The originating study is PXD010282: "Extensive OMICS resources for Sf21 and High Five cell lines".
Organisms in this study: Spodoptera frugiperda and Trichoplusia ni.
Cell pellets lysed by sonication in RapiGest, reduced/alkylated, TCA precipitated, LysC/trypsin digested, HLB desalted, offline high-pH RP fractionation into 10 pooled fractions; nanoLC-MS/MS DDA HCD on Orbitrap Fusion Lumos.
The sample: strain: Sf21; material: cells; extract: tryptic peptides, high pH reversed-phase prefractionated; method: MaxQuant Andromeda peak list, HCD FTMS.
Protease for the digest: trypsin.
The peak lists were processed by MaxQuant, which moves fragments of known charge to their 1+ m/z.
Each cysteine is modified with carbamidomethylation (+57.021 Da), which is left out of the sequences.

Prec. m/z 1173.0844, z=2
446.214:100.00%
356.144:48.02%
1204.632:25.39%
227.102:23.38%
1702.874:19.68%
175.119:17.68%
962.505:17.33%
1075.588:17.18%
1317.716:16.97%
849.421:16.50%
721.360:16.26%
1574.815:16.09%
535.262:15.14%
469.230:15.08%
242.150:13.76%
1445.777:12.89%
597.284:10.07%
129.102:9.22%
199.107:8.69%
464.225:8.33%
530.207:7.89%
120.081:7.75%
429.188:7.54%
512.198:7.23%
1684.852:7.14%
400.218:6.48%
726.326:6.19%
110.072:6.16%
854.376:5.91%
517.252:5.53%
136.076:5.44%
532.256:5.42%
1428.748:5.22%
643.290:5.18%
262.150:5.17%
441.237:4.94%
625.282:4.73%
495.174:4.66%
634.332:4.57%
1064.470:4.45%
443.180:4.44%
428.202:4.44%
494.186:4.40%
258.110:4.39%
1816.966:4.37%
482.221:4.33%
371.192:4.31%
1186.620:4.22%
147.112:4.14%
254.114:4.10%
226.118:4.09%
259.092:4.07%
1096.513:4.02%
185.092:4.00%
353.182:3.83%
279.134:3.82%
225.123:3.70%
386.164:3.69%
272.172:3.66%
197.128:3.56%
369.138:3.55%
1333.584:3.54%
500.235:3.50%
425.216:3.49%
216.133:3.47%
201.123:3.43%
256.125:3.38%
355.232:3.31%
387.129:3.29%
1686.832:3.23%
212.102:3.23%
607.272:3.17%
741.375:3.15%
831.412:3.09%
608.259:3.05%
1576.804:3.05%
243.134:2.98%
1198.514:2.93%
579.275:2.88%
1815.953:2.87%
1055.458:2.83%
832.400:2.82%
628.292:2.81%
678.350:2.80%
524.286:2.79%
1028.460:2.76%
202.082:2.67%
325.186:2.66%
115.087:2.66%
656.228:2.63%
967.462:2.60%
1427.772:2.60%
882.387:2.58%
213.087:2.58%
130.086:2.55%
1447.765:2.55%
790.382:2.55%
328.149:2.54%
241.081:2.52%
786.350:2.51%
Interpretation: SSPEEIQEQIELLQSVAW(ox)SR
Confidence: 0.90
Theoretical neutral mass: 2344.1547 Da
Matched intensity: 74%
Cleavages seen: 15 of 19
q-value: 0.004
Species: Spodoptera frugiperda
Measured neutral mass: 2344.154 Da
Fragment assignments: y1 (175.119), int SP (185.092), int PE-CO (199.107), int EI-H2O (225.123), int PE (227.102), int EE-H2O (241.081), int IQ (242.150), int EI (243.134), b3-H2O (254.114), int QE (258.110), int EE (259.092), y2 (262.150), int EIQ-H2O (353.182), int LLQ (355.232), int PEE (356.144), int EIQ (371.192), int QEQ (386.164), int SPEE (443.180), y3-H2O (446.214), y3 (464.225), int PEEI (469.230), int EEIQ (500.235), b5-H2O (512.198), y4-H2O (517.252), b5 (530.207), y4 (535.262), int PEEIQ (597.284), b6-H2O (625.282), y5 (634.332), b6 (643.290), y6 (721.360), int PEEIQE (726.326), y7-H2O (831.412), y7-NH3 (832.400), y7 (849.421), b8-H2O (882.387), y8 (962.505), b9 (1028.460), y9 (1075.588), y10-H2O (1186.620), y10 (1204.632), y11 (1317.716), y12-H2O (1427.772), y12-NH3 (1428.748), y12 (1445.777), y13 (1574.815), y14-H2O (1684.852), y14 (1702.874), y15 (1815.953), y15 13C (1816.966)